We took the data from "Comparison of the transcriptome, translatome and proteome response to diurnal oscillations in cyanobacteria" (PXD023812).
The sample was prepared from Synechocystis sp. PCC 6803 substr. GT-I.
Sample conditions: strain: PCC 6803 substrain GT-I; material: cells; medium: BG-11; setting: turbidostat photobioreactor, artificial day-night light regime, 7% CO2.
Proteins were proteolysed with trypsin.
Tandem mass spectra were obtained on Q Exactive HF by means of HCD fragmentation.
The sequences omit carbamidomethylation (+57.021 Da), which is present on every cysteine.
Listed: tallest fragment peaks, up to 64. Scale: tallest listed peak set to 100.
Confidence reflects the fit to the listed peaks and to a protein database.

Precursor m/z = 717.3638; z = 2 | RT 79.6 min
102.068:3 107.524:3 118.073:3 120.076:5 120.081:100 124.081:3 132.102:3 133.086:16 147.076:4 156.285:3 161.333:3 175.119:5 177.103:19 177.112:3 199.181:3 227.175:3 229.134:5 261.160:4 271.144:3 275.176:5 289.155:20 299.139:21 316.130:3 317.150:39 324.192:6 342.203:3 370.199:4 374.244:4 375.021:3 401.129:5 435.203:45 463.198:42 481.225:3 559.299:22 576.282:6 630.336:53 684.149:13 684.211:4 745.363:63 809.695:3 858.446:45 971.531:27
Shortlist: {"(-17.03)-QFGFLIDAPTWR": 0.99}
Mods: cyclisation to pyroglutamate on the N-terminus; Elemental formula: C70H96N16O17; Monoisotopic mass: 1432.7139 Da; Precursor mass error: -0.6 ppm; Matched intensity: 68%; Protein: Slr1189 protein (slr1189, P74718); Residues: 101-112; Measured neutral mass: 1432.713 Da
Fragment annotation:
| m/z | ion |
|---|---|
| 120.081 | immonium F |
| 745.363 | y6 |
| 630.336 | y5 |
| 435.203 | a4 |
| 858.446 | y7 |
| 463.198 | b4 |
| 971.531 | y8 |
| 559.299 | y4 |
| 576.282 | b5 |
| 175.119 | y1 |
| 374.244 | internal FLI |
| 261.160 | internal FL |
| 227.175 | internal LI |
| 316.130 | b3 |
| 342.203 | internal LID |
| 199.181 | internal LI-CO |